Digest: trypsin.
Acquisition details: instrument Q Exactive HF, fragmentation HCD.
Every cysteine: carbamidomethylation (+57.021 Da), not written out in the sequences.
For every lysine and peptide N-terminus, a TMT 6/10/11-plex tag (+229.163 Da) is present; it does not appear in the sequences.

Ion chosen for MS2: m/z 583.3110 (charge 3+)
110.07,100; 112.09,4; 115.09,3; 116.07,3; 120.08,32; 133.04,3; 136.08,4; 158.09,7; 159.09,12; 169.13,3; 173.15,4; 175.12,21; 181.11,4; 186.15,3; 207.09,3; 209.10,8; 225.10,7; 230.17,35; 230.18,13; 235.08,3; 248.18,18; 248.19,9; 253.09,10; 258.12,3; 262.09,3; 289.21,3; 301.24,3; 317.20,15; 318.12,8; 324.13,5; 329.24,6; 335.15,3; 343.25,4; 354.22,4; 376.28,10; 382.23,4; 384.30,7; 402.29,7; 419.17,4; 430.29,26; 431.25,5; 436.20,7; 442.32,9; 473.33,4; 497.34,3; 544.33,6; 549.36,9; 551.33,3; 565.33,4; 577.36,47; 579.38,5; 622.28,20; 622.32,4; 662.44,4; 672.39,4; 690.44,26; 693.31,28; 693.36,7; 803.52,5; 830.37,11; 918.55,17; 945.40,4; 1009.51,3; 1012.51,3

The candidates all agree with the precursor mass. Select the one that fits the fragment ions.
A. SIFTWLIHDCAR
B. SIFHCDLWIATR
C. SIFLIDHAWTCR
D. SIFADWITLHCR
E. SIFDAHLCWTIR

SIFLIDHAWTCR, option C. Series b and y, matched ions: 4 for A, 4 for B, 13 for C, 5 for D and 4 for E.

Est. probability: 99%
Peak assignments: immonium H 110.07 | immonium R-NH3 112.09 | immonium F 120.08 | immonium C(cam) 133.04 | y1-NH3 158.09 | immonium W 159.09 | y1 175.12 | internal HA-CO 181.11 | internal HA 209.10 | internal DH-CO 225.10 | intact tag 230.17 | internal DH 253.09 | internal AW 258.12 | internal TC 262.09 | a1 289.21 | b1 317.20 | y2-NH3 318.12 | internal DHA 324.13 | y2 335.15 | a2 402.29 | y3-NH3 419.17 | b2 430.29 | y3 436.20 | a3 549.36 | b3 577.36 | y4 622.28 | a4 662.44 | b4 690.44 | y5 693.31 | b5 803.52 | y6 830.37 | b6 918.55 | y7 945.40